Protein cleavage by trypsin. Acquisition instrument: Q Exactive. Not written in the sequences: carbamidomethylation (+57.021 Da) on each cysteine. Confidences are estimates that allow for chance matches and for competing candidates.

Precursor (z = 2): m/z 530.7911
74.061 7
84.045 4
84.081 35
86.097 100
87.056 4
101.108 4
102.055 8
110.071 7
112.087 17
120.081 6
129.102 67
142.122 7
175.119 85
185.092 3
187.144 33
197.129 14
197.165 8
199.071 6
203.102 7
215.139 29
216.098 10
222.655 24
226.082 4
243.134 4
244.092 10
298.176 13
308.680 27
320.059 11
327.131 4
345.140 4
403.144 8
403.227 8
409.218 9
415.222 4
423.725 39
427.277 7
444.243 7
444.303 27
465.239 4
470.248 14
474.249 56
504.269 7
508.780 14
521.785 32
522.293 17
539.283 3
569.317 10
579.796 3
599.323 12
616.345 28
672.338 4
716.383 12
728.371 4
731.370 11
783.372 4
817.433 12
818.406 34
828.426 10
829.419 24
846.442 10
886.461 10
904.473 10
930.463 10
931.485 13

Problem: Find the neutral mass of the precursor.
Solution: 1059.568 Da [(m/z − 1.00728) × 2].

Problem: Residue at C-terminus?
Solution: It is arginine (R).

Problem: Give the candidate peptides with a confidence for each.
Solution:
* ITTEGDLRR (0.98)

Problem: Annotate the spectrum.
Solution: {"imm(L/I)": 86.097, "y1": 175.119, "y8++": 474.249, "y7++": 423.725, "a2": 187.144, "precursor-H2O++": 521.785, "b2": 215.139, "y5++": 308.680, "y3": 444.303, "y7-NH3": 829.419, "imm(R-NH3)": 112.087, "b2-H2O": 197.129, "b3-H2O": 298.176, "y5-NH3": 599.323, "y7": 846.442, "b8": 886.461, "y7-H2O": 828.426, "y8-NH3": 930.463, "imm(E)": 102.055, "internal TEGD": 403.144, "internal TT": 203.102, "y3-NH3": 427.277, "imm(T)": 74.061, "imm(E-H2O)": 84.045, "y8-H2O++": 465.239, "y6-NH3": 728.371, "internal TT-H2O": 185.092}

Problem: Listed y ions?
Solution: y1, y3, y5, y7 and y8.

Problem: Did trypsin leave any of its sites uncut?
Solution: 1, located after R8.

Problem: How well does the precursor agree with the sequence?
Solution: Taking 530.7909 as the calculated m/z, the error equals +0.4 ppm.

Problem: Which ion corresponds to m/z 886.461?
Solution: Ion b8 is the peak at m/z 886.461: the first 8 residues (ITTEGDLR), charge 1+.